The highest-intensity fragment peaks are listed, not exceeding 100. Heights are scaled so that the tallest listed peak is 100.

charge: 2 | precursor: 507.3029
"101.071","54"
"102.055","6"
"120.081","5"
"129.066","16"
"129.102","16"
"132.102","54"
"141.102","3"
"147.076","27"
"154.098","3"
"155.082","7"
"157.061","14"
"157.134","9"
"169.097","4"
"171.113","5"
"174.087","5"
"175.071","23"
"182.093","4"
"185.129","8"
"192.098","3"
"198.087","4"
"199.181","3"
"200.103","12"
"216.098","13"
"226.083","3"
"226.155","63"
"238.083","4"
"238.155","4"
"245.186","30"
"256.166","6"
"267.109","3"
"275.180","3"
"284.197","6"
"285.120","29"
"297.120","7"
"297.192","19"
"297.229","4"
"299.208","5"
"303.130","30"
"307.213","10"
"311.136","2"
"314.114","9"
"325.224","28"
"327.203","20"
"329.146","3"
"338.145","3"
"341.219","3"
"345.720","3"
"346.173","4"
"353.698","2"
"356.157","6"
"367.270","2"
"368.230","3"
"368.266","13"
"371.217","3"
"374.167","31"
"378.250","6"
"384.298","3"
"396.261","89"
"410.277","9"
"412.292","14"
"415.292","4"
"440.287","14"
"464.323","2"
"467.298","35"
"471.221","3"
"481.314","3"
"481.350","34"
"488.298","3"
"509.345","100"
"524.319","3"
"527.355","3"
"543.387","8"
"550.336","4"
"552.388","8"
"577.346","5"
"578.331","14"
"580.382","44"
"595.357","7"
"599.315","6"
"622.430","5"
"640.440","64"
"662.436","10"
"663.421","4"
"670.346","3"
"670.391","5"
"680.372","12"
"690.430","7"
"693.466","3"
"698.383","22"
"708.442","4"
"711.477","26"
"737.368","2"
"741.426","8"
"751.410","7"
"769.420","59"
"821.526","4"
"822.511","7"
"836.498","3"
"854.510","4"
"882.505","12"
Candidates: {"SSQAPKVALL": "99%"}
Modified residues: none
Monoisotopic mass: 1012.5917 Da
Mass error: -0.4 ppm
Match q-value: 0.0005
Source protein: Malate dehydrogenase, mitochondrial (mdh-2, O02640)
Residues: 25-34
Organism: Caenorhabditis elegans
Termini: one end was not made by the enzyme
Ion assignments: 101.071 (Q immonium) | 132.102 (y1) | 147.076 (a2) | 157.061 (b2-H2O) | 175.071 (b2) | 245.186 (y2) | 284.197 (internal VAL) | 285.120 (b3-H2O) | 297.192 (internal APK) | 299.208 (internal KVA) | 303.130 (b3) | 325.224 (internal PKV) | 346.173 (a4) | 356.157 (b4-H2O) | 374.167 (b4) | 396.261 (internal APKV) | 412.292 (internal KVAL) | 415.292 (y4) | 471.221 (b5) | 509.345 (internal PKVAL) | 543.387 (y5) | 599.315 (b6) | 640.440 (y6) | 670.391 (a7) | 680.372 (b7-H2O) | 698.383 (b7) | 711.477 (y7) | 741.426 (a8) | 751.410 (b8-H2O) | 769.420 (b8) | 822.511 (y8-NH3) | 854.510 (a9) | 882.505 (b9)

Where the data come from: Sample source (organism): Caenorhabditis elegans. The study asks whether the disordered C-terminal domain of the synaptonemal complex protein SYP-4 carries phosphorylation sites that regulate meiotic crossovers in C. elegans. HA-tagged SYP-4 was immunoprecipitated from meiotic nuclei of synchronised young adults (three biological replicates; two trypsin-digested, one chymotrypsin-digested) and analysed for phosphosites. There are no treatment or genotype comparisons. Conditions of this sample: strain: syp-4::ha(ie29); gfp::cosa-1(meIs8); genotype: HA-tagged SYP-4, GFP-tagged COSA-1; material: meiotic nuclei from germline; time: young adult (48 hours after L1); medium: peptone-enriched nematode growth medium with E. coli OP50; treatment: bait: anti-HA antibody (SYP-4::HA); extract: anti-HA immunoprecipitation, in-gel digestion. Protease used: chymotrypsin.